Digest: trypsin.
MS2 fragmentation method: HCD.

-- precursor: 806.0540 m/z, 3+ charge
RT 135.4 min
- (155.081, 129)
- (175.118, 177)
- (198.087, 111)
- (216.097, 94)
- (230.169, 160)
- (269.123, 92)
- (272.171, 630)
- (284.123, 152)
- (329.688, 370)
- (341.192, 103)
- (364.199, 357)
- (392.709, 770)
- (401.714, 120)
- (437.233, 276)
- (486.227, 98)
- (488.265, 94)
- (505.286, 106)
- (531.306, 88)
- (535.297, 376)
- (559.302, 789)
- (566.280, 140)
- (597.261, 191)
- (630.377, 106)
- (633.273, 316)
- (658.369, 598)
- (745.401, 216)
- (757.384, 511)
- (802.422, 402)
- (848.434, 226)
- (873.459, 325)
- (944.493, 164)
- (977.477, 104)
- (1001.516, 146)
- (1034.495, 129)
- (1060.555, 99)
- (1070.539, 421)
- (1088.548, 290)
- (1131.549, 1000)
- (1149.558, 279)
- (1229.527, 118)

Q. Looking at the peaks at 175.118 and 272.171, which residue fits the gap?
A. The two peaks differ by 97.053; this matches proline (P), residue mass 97.053.

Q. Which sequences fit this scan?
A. (tmt)-SGGGAVSGAAGSVPGEGGAQPPS(ph)PR 99%

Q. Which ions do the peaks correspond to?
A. 1131.55 is y(12)-98 | 559.30 is b(5) | 272.17 is y(2) | 658.37 is b(6) | 1070.54 is b(12)-18 | 802.42 is b(8) | 535.30 is y(5)-98 | 873.46 is b(9) | 633.27 is y(5) | 1088.55 is b(12) | 848.43 is y(9)-98 | 745.40 is b(7) | 175.12 is y(1) | 944.49 is b(10) | 230.17 is cleaved tag | 284.12 is internal PGE | 1001.52 is b(11) | 566.28 is y(12)-98^2 | 155.08 is internal PG | 1034.50 is y(11)-98 | 1229.53 is y(12) | 198.09 is internal SGA-18 | 630.38 is a(6) | 977.48 is y(10)-98 | 341.19 is y(3)-98 | 1060.56 is a(12) | 216.10 is internal SGA | 488.27 is b(4) | 531.31 is a(5)

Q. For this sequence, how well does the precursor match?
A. Using the theoretical m/z of 806.0534, one obtains an error of +0.8 ppm.

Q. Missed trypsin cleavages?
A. The peptide contains none.

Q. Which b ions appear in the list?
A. b4, b5, b6, b7, b8, b9, b10, b11 and b12.

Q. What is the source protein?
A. Pherophorin domain-containing protein (CHLRE_04g232202v5, A0A2K3DV10), residues 1801 to 1825.